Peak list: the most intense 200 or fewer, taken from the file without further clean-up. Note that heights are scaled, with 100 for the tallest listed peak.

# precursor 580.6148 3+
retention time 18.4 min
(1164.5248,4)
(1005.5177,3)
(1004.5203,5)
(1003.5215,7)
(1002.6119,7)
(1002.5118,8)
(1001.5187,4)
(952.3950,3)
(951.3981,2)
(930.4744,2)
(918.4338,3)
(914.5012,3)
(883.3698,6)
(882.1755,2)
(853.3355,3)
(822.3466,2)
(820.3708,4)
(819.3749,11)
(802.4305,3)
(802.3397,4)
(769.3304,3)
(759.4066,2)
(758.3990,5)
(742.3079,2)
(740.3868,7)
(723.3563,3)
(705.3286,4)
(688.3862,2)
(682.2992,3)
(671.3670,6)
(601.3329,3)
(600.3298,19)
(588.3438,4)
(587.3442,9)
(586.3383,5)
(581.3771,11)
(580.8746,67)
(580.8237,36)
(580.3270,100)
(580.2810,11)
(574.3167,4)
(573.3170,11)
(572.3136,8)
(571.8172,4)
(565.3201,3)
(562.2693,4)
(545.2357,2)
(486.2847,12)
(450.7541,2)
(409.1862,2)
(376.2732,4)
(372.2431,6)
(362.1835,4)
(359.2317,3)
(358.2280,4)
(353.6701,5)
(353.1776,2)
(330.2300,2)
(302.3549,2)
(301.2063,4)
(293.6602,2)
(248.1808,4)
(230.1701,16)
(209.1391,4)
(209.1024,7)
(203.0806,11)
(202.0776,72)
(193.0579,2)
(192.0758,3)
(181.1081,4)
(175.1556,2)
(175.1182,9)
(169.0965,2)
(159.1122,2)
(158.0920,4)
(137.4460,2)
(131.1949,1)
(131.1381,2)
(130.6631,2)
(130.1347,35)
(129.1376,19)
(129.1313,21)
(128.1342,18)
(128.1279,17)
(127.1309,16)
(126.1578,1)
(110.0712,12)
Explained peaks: 175.1182 is y1 +R; 409.1862 is y3 +M[+15.9949]S; 682.2992 is y5 +SW; 769.3304 is y6 +S; 883.3698 is y7 +N; 301.2063 is b1 +[+229.1629]-A; 372.2431 is b2 +A; 486.2847 is b3 +N; 600.3298 is b4 +N; 671.3670 is b5 +A; 758.3990 is b6 +S; 158.0920 is y1-NH3; 705.3286 is y6-CH4SO; 819.3749 is y7-CH4SO; 740.3868 is b6-H2O; 230.1701 is intact tag; 127.1309 is reporter; 128.1279 is reporter; 128.1342 is reporter; 129.1313 is reporter; 129.1376 is reporter; 130.1347 is reporter; 131.1381 is reporter; 601.3329 is b4 iso1; 759.4066 is b6 iso1; 820.3708 is y7-CH4SO iso1
Proposed peptides:
  [+229.1629]-AANNASVNSSWM[+15.9949]SR (98%)
Modified residues: a TMT 6/10/11-plex tag on the N-terminus and oxidation on M12 | Chemical formula: C68[13C]4H115N22[15N]O25S | Theoretical neutral mass: 1738.8260 Da | Matched intensity: 33% | Bond coverage: 11 of 13 | Protein: Succinate dehydrogenase cytochrome b subunit (EU348_02080, A0A411DI09) | Residues: 91-104 | Measured neutral mass: 1738.823 Da | Peptide ends: one end was not made by the enzyme | Residues whose order the peaks leave open: S10-W11, M12-S13

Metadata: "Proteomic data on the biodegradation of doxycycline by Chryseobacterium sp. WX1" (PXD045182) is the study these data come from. Origin (species): Chryseobacterium sp. P567. The sample: strain: WX1; material: cells; time: 24 h; medium: doxycycline degradation medium. Protein digestion was performed with trypsin. Tandem mass spectra were obtained on Orbitrap Exploris 480 by means of HCD fragmentation.